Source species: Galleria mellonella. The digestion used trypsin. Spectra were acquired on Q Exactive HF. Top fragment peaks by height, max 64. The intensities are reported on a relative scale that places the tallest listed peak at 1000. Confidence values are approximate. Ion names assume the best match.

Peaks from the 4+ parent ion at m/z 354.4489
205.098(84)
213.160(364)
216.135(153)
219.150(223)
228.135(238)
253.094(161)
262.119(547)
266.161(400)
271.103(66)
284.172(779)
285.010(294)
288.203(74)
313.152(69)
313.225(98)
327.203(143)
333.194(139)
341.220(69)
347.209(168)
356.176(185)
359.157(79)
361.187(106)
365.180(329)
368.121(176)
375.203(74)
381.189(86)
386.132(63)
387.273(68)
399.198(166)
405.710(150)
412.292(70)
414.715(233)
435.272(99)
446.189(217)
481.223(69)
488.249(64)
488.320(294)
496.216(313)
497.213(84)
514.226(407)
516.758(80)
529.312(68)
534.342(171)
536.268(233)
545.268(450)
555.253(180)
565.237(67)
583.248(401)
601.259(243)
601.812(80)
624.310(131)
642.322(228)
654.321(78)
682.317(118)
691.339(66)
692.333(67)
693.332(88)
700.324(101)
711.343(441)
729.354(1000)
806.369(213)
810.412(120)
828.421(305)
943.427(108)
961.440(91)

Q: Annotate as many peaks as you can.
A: y6 at 729.354, y2 at 284.172, int. GGF at 262.119, y10²⁺ at 545.268, y6-H2O at 711.343, y4 at 514.226, y2-H2O at 266.161, b2 at 213.160, y6²⁺ at 365.180, y4-H2O at 496.216, y7 at 828.421, int. LGG at 228.135, y7²⁺ at 414.715, y10-H2O²⁺ at 536.268, y5 at 642.322, int. SKDD at 446.189, y6-H2O²⁺ at 356.176, int. DDH at 368.121, y3 at 399.198, int. DH at 253.094, int. SK at 216.135, y7-H2O²⁺ at 405.710, int. VLGG at 327.203, y5-H2O at 624.310, y7-H2O at 810.412, int. GGFV at 361.187, y3-H2O at 381.189, int. GF at 205.098, y11²⁺ at 601.812, y9²⁺ at 516.758, int. KDD at 359.157, int. LGGF at 375.203, y5-NH3²⁺ at 313.152, y8²⁺ at 488.249

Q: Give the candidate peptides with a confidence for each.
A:
  IVLGGFVSKDDHK (prob. 0.99)

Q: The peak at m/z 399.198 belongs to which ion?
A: At m/z 399.198 the ion is y3, which denotes the last 3 residues (DHK), charge 1+.

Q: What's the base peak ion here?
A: m/z 729.354, ion y6, the last 6 residues (SKDDHK), charge 1+.

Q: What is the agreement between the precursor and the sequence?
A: m/z (calc) = 354.4477; error = +3.4 ppm.